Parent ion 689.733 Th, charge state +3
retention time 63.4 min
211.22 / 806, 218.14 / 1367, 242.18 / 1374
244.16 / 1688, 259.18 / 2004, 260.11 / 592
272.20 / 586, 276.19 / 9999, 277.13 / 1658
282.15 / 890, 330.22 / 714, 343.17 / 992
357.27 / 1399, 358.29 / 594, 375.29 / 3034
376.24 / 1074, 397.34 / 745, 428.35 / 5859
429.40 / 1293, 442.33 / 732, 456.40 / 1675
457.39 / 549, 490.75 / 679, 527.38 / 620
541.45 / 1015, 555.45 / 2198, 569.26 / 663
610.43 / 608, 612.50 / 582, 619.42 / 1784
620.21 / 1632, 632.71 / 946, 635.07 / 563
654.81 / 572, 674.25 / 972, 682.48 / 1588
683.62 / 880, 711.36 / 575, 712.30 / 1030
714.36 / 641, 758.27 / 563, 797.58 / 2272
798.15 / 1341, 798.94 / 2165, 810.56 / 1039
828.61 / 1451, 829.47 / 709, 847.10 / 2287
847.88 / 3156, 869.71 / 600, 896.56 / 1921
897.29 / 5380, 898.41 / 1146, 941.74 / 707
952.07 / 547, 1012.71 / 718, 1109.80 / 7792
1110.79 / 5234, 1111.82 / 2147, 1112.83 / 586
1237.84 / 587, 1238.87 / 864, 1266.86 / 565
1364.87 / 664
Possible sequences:
  FQVVGDALKPALDTALPIAK, 0.99
Mods: none | Elemental formula: C96H159N23O27 | Calculated mass: 2066.1776 Da | Matched intensity: 56% | Observed mass: 2066.177 Da | Order not fixed by the main ion series: F1-Q2, G5-D6, A7-L8, D13-T14, P17-I18, A19-K20
Annotated peaks:
211.22 / 806 (n/a), 218.14 / 1367 (y2), 242.18 / 1374 (n/a)
244.16 / 1688 (n/a), 259.18 / 2004 (b2-NH3), 260.11 / 592 (n/a)
272.20 / 586 (n/a), 276.19 / 9999 (b2), 277.13 / 1658 (n/a)
282.15 / 890 (n/a), 330.22 / 714 (n/a), 343.17 / 992 (n/a)
357.27 / 1399 (b3-H2O or y7²⁺), 358.29 / 594 (n/a), 375.29 / 3034 (b3)
376.24 / 1074 (b3+i), 397.34 / 745 (n/a), 428.35 / 5859 (y4)
429.40 / 1293 (y4+i), 442.33 / 732 (n/a), 456.40 / 1675 (b4-H2O)
457.39 / 549 (n/a), 490.75 / 679 (n/a), 527.38 / 620 (n/a)
541.45 / 1015 (y5), 555.45 / 2198 (n/a), 569.26 / 663 (n/a)
610.43 / 608 (y12-H2O²⁺), 612.50 / 582 (y6), 619.42 / 1784 (y12²⁺)
620.21 / 1632 (n/a), 632.71 / 946 (n/a), 635.07 / 563 (n/a)
654.81 / 572 (n/a), 674.25 / 972 (n/a), 682.48 / 1588 (n/a)
683.62 / 880 (n/a), 711.36 / 575 (y14²⁺), 712.30 / 1030 (n/a)
714.36 / 641 (n/a), 758.27 / 563 (n/a), 797.58 / 2272 (y16²⁺)
798.15 / 1341 (n/a), 798.94 / 2165 (n/a), 810.56 / 1039 (y8-H2O)
828.61 / 1451 (y8), 829.47 / 709 (y8+i), 847.10 / 2287 (y17²⁺)
847.88 / 3156 (n/a), 869.71 / 600 (n/a), 896.56 / 1921 (y18²⁺)
897.29 / 5380 (n/a), 898.41 / 1146 (n/a), 941.74 / 707 (y9)
952.07 / 547 (n/a), 1012.71 / 718 (y10), 1109.80 / 7792 (y11)
1110.79 / 5234 (y11+i), 1111.82 / 2147 (n/a), 1112.83 / 586 (n/a)
1237.84 / 587 (y12), 1238.87 / 864 (n/a), 1266.86 / 565 (n/a)
1364.87 / 664 (n/a)

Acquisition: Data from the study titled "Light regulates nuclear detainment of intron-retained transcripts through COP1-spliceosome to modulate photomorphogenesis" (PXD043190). Taxon: Arabidopsis thaliana. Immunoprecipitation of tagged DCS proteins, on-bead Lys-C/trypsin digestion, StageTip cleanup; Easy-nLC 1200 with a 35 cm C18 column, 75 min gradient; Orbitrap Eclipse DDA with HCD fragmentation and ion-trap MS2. Sample conditions: genotype: DCS4 overexpression (Flag tag); treatment: immunoprecipitation bait DCS4 (Flag tag). Proteolysis was carried out with trypsin. How were the ions fragmented? By HCD. Low-resolution MS/MS; allow 0.5 m/z on fragment masses.